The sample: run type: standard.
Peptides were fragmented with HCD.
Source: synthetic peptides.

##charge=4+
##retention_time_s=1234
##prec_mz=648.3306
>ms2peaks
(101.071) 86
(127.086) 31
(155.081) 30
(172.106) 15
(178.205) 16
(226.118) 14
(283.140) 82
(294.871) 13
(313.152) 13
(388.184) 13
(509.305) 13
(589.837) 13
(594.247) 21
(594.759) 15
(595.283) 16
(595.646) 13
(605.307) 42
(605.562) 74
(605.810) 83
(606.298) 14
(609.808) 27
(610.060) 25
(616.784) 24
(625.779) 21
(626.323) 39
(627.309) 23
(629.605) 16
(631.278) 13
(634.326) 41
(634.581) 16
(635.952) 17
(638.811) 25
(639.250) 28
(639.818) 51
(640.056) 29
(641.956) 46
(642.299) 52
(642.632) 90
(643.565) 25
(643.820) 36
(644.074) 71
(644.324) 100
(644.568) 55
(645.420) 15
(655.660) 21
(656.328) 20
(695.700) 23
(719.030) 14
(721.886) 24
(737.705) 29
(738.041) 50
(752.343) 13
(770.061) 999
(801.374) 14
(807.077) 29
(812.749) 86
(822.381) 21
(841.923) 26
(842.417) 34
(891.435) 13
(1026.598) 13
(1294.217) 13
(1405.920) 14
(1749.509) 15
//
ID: GPQPGAERPEEPGATFSKKPPEGAR
Assignment confidence: tentative
Fragment matches:
101.071  Q immonium
127.086  a2
155.081  b2
226.118  PQ internal
283.140  b3
609.808  y23 4+
610.060  y23 4+ isotope
626.323  y6
643.820  p-H2O 4+
644.074  p-NH3 4+
644.324  p-NH3 4+ isotope
655.660  b19 3+
721.886  y14 2+
737.705  y21 3+
738.041  y21 3+ isotope
770.061  y22 3+
812.749  y23 3+
841.923  y16-H2O 2+
842.417  y16-NH3 2+